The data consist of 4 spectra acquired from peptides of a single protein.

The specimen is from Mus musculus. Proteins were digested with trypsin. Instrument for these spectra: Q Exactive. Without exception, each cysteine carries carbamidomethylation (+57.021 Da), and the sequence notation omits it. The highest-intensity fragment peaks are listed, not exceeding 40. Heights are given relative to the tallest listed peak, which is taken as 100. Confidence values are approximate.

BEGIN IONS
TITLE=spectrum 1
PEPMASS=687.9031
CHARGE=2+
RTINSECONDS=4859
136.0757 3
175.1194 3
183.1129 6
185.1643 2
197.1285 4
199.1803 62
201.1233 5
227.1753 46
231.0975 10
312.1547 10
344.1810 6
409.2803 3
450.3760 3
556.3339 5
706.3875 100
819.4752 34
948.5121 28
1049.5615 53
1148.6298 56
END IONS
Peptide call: LIVTELPVSFTR
Certainty: 99%
Assigned peaks: y1 175.1194, internal-VT-H2O 183.1129, internal-PV 197.1285, a2 199.1803, internal-VT 201.1233, b2 227.1753, internal-TE 231.0975, internal-TEL 344.1810, b4-H2O 409.2803, b5 556.3339, y6 706.3875, y7 819.4752, y8 948.5121, y9 1049.5615, y10 1148.6298

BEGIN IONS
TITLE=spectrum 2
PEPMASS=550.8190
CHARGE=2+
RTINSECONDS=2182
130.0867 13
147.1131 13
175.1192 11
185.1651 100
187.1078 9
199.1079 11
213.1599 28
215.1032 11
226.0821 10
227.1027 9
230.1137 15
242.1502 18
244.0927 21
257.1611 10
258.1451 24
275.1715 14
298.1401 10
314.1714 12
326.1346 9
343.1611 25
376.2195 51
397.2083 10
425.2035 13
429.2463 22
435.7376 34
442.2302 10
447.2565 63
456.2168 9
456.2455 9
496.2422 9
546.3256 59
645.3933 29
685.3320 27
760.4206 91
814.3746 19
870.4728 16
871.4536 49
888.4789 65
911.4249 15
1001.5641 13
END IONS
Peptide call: VLQDVVATQK
Certainty: 99%
Assigned peaks: y1-NH3 130.0867, y1 147.1131, a2 185.1651, internal-DV-CO 187.1078, b2 213.1599, internal-DV 215.1032, internal-TQ 230.1137, internal-LQ 242.1502, internal-QD 244.0927, y2-H2O 257.1611, y2-NH3 258.1451, y2 275.1715, internal-DVV 314.1714, internal-QDV 343.1611, y3 376.2195, y4-H2O 429.2463, y8-H2O(2+) 435.7376, internal-QDVV 442.2302, y4 447.2565, b4 456.2455, y5 546.3256, y6 645.3933, y7 760.4206, y8-H2O 870.4728, y8-NH3 871.4536, y8 888.4789, y9 1001.5641

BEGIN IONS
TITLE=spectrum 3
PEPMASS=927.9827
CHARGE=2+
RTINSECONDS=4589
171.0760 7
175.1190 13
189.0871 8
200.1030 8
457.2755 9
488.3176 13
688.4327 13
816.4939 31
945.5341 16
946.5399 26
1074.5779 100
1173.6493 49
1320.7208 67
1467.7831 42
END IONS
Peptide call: TSAQFFVEEQSITIVR
Certainty: 99%
Assigned peaks: b2-H2O 171.0760, y1 175.1190, b2 189.0871, internal-AQ 200.1030, y4 488.3176, y6 688.4327, y7 816.4939, y8 945.5341, y9 1074.5779, y10 1173.6493, y11 1320.7208, y12 1467.7831

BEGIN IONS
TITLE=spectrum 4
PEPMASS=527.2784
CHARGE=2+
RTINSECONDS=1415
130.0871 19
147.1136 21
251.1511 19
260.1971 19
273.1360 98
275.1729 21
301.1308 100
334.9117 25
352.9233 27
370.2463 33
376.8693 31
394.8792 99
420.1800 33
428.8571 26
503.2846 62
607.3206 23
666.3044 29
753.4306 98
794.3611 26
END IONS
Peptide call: HYHIDQLK
Certainty: 99%
Assigned peaks: y1-NH3 130.0871, y1 147.1136, internal-HI 251.1511, y2 260.1971, a2 273.1360, b2 301.1308, y3-H2O 370.2463, b3-H2O 420.1800, y4 503.2846, b5 666.3044, y6 753.4306, b6 794.3611

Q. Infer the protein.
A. Obscurin (Obscn, A2AAJ9).